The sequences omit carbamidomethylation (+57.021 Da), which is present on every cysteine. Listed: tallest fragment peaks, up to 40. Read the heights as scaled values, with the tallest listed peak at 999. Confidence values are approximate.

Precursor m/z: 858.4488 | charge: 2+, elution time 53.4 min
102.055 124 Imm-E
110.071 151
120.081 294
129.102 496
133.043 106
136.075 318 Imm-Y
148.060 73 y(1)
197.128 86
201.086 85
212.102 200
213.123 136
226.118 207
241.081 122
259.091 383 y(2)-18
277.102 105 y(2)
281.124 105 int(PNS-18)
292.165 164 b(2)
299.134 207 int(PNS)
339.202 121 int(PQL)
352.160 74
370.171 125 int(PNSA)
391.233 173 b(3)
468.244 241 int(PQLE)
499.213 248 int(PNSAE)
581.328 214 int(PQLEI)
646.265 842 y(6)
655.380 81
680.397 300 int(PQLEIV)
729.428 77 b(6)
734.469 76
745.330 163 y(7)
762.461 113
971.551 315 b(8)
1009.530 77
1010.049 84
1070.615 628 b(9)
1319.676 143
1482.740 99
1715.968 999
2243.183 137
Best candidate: YKVPQLEIVPNSAEE
Conf.: confident
Modified residues: none
Precursor error: +3.1 ppm
Explained intensity: 57%
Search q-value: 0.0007
Organism: Bos taurus

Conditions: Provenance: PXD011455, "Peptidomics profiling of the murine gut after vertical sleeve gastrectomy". Taxon: Mus musculus. The peptides went into the measurement without being digested by a protease. Instrument = Q Exactive.